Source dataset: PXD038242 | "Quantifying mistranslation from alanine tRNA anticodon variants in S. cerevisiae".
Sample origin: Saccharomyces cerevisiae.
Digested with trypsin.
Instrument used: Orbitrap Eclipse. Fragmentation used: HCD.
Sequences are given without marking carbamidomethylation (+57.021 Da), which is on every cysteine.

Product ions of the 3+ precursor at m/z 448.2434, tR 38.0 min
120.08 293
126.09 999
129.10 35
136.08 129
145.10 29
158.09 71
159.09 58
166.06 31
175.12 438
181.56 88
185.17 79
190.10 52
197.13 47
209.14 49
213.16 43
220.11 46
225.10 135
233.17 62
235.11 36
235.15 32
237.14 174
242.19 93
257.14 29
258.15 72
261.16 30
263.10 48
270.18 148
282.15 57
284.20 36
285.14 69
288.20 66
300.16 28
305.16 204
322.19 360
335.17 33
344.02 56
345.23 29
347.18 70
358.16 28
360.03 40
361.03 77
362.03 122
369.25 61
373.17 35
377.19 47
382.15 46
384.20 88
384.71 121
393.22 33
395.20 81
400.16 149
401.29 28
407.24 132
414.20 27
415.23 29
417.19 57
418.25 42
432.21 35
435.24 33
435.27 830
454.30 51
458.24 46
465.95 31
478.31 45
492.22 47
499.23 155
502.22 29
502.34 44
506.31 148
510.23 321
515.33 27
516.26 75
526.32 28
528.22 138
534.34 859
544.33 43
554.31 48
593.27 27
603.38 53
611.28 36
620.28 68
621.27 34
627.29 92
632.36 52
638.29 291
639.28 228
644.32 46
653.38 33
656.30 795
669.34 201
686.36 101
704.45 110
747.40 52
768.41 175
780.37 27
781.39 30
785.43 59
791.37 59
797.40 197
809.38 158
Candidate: HSK[Acetyl]DEK[Acetyl]VIFR
Confidence: 0.90
PTMs: acetylation on K3 and acetylation on K6 | Chemical formula: C60H95N17O18 | Calculated monoisotopic mass: 1341.7041 Da | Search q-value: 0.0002 | Protein match: AMP deaminase (AMD1, P15274) | Protein's organism: Saccharomyces cerevisiae | Observed mass: 1341.708 Da
Interpreted peaks: K(ac)-NH3 immonium 126.09, y4 534.34, y3 435.27, y1 175.12, y2 322.19, b4 510.23, F immonium 120.08, b5 639.28, y2-NH3 305.16, b6 809.38, b2 225.10, y5 704.45, b3 395.20, y1-NH3 158.09, b6-H2O 791.37, b4-H2O 492.22, b3-H2O 377.19, y3-NH3 418.25, a5 611.28, int(SK[Acetyl]D) 373.17, b5-H2O 621.27, a6 781.39, int(SK[Acetyl]DE) 502.22